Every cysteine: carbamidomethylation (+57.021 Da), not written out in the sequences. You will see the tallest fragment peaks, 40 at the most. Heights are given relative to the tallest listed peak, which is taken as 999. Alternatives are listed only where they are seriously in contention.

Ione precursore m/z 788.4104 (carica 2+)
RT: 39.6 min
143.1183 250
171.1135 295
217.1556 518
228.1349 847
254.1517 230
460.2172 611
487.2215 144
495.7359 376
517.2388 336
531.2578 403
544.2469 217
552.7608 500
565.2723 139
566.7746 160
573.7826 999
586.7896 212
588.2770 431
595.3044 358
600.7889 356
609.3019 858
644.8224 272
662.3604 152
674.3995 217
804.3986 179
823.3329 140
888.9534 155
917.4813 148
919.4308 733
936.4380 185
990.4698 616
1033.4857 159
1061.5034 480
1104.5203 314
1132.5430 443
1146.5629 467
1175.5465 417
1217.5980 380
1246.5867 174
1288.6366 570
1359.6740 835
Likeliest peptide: INPVLHGDANDAAAVV
ID confidence: very likely, 90%
Mods: none
Calculated monoisotopic mass: 1574.8053 Da
Mass error: +0.6 ppm
Protein match: Uncharacterized protein (FUG_LOCUS562587, A0A4U9EYE1)
Organism: Gibberella zeae
Ions assigned:
* 573.7826 = b11²⁺
* 609.3019 = b12²⁺
* 228.1349 = b2
* 1359.6740 = b14
* 1288.6366 = b13
* 217.1556 = y2
* 1146.5629 = b11
* 1217.5980 = b12
* 600.7889 = b12-NH3²⁺
* 171.1135 = internal AV
* 644.8224 = b13²⁺
* 143.1183 = internal AV-CO
* 674.3995 = b6
* 917.4813 = b9
* 565.2723 = b11-NH3²⁺

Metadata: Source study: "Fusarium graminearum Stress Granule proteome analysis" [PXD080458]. Origin (species): Fusarium graminearum. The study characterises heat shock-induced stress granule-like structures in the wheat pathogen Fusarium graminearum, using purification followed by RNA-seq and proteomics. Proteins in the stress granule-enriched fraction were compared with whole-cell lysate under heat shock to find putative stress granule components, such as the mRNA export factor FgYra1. Sample details: extract: stress granule-enriched fraction. The sample was digested using trypsin. Measurements were performed with Q Exactive as the instrument.